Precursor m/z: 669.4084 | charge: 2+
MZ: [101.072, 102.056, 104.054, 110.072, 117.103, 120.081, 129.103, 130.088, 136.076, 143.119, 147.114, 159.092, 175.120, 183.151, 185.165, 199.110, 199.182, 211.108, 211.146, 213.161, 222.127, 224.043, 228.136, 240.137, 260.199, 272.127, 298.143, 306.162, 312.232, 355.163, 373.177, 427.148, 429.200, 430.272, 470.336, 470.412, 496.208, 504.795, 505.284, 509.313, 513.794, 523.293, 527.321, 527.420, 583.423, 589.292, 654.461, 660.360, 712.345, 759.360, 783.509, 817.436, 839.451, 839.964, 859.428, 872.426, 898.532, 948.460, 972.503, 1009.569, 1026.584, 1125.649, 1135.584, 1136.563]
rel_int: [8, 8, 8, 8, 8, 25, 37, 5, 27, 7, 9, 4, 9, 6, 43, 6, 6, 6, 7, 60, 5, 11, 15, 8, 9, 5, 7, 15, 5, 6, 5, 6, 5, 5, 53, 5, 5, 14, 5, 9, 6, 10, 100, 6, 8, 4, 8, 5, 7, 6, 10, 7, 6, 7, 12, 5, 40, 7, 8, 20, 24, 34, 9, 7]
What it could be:
- IVVQDEALPLLK - almost certain
Monoisotopic mass: 1336.7966 Da
Precursor mass error: +4.2 ppm
Explained intensity: 51%
Bonds covered: 9 of 11
From protein: Thiamine thiazole synthase (thi4, A0A1M6K7G9)
Position in protein: 74-85
Precursor neutral mass: 1336.802 Da
Ion assignments: 147.114 -> y1 | 260.199 -> y2 | 470.336 -> y4 | 583.423 -> y5 | 654.461 -> y6 | 783.509 -> y7 | 898.532 -> y8 | 1026.584 -> y9 | 513.794 -> y9(2+) | 1125.649 -> y10 | 213.161 -> b2 | 312.232 -> b3 | 129.103 -> y1-18 | 130.088 -> y1-17 | 1009.569 -> y9-17 | 504.795 -> y9-18(2+) | 505.284 -> y9-17(2+) | 185.165 -> a2 | 183.151 -> internal-LP-28 | 211.146 -> internal-LP | 228.136 -> internal-VQ | 429.200 -> internal-DEAL | 101.072 -> imm(Q) | 102.056 -> imm(E)

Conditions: The analysed material came from Desulfofundulus sp. TPOSR. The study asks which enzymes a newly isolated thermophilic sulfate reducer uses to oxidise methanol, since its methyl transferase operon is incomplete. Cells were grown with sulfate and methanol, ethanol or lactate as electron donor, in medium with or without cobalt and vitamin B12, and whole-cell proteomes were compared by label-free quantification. Sample conditions: strain: TPOSR (DSM 110707); genome: GCF_011393055.1; material: cells; treatment: lactate (20 mM) as electron donor; time: mid-exponential phase. Protease for the digest: trypsin. Acquisition: HCD on Orbitrap Exploris 480.